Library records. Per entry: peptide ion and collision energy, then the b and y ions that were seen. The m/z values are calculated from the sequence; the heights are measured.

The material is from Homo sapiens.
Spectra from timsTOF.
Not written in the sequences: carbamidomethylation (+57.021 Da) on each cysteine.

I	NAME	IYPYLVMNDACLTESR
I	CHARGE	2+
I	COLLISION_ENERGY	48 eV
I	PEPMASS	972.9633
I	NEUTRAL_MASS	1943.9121
m/z (Th),rel. int.,Annotation
262.1510,45.0,y2
277.1547,64.2,b2
374.2074,65.8,b3
391.1936,72.5,y3
492.2412,100.0,y4
537.2708,51.7,b4
605.3253,75.0,y5
650.3548,46.7,b5
749.4232,76.7,b6
765.3560,35.8,y6
836.3931,75.8,y7
951.4200,10.8,y8
1065.4629,56.7,y9
1196.5034,32.5,y10
1295.5719,25.0,y11

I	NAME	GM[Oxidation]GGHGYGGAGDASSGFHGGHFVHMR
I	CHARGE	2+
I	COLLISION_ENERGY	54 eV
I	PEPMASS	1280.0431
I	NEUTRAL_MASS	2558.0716
m/z (Th),rel. int.,Annotation
443.2184,100.0,y3
826.4141,48.8,y6
883.4355,41.9,y7
940.4570,64.0,y8
1033.3793,68.6,b12
1281.6058,17.4,y11

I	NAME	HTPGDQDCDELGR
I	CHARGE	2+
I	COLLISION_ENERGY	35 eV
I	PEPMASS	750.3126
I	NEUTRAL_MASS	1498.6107
m/z (Th),rel. int.,Annotation
239.1139,100.0,b2
345.2245,38.4,y3
474.2671,33.3,y4
508.2150,35.5,b5
589.2940,42.0,y5
749.3246,31.9,y6
751.3005,34.8,b7
992.4102,23.9,y8
1107.4371,13.0,y9
1164.4586,45.7,y10
1261.5114,42.0,y11
1325.5062,37.7,b12
1362.5591,17.4,y12